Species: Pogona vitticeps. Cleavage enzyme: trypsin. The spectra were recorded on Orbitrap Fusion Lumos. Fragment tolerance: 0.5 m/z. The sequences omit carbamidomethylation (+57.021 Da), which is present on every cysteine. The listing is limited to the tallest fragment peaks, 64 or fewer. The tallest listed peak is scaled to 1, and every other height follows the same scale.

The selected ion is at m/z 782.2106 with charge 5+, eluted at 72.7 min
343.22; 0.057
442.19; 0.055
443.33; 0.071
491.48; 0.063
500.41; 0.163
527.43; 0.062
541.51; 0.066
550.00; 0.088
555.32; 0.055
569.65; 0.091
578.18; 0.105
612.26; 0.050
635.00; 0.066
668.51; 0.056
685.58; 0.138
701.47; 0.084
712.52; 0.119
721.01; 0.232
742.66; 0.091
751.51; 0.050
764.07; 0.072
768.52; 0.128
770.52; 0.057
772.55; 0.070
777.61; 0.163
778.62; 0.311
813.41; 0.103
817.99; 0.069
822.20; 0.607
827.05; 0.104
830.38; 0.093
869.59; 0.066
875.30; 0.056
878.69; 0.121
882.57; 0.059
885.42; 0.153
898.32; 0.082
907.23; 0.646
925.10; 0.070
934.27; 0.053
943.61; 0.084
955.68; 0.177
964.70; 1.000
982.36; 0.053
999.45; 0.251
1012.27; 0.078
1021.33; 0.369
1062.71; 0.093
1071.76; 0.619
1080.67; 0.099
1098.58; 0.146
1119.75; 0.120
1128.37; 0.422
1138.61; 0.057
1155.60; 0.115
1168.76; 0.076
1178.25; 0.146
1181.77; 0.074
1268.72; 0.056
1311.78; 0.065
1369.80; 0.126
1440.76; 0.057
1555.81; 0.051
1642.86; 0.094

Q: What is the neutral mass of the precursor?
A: The expression (m/z − 1.00728) × 5 evaluates to 3906.017 Da.

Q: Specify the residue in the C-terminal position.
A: Lysine (K).

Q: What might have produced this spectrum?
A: LSDGGKAANANVGIGDIVLTIDGISADGMTHLEAQNKIK 0.99

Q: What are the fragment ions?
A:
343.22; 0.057 ?
442.19; 0.055 ?
443.33; 0.071 b10²⁺
491.48; 0.063 ?
500.41; 0.163 b11²⁺
527.43; 0.062 ?
541.51; 0.066 ?
550.00; 0.088 b12²⁺
555.32; 0.055 ?
569.65; 0.091 ?
578.18; 0.105 b13²⁺
612.26; 0.050 ?
635.00; 0.066 b14²⁺
668.51; 0.056 ?
685.58; 0.138 y12²⁺
701.47; 0.084 y6
712.52; 0.119 ?
721.01; 0.232 b16²⁺
742.66; 0.091 ?
751.51; 0.050 ?
764.07; 0.072 ?
768.52; 0.128 b17-H2O²⁺
770.52; 0.057 ?
772.55; 0.070 ?
777.61; 0.163 b17²⁺
778.62; 0.311 ?
813.41; 0.103 ?
817.99; 0.069 ?
822.20; 0.607 y15²⁺
827.05; 0.104 b18²⁺
830.38; 0.093 y7
869.59; 0.066 ?
875.30; 0.056 ?
878.69; 0.121 y16²⁺
882.57; 0.059 ?
885.42; 0.153 b10
898.32; 0.082 ?
907.23; 0.646 y17²⁺
925.10; 0.070 b20-H2O²⁺
934.27; 0.053 b20²⁺
943.61; 0.084 y8
955.68; 0.177 ?
964.70; 1.000 y18²⁺
982.36; 0.053 ?
999.45; 0.251 b11
1012.27; 0.078 ?
1021.33; 0.369 y19²⁺
1062.71; 0.093 y20-H2O²⁺ or y9-H2O
1071.76; 0.619 y20²⁺
1080.67; 0.099 y9
1098.58; 0.146 b12
1119.75; 0.120 ?
1128.37; 0.422 y21²⁺
1138.61; 0.057 b13-NH3
1155.60; 0.115 b13
1168.76; 0.076 ?
1178.25; 0.146 ?
1181.77; 0.074 y10
1268.72; 0.056 b14
1311.78; 0.065 ?
1369.80; 0.126 y12
1440.76; 0.057 b16
1555.81; 0.051 y14
1642.86; 0.094 y15

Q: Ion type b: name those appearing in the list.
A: b10, b11, b12, b13, b14, b16, b17, b18 and b20.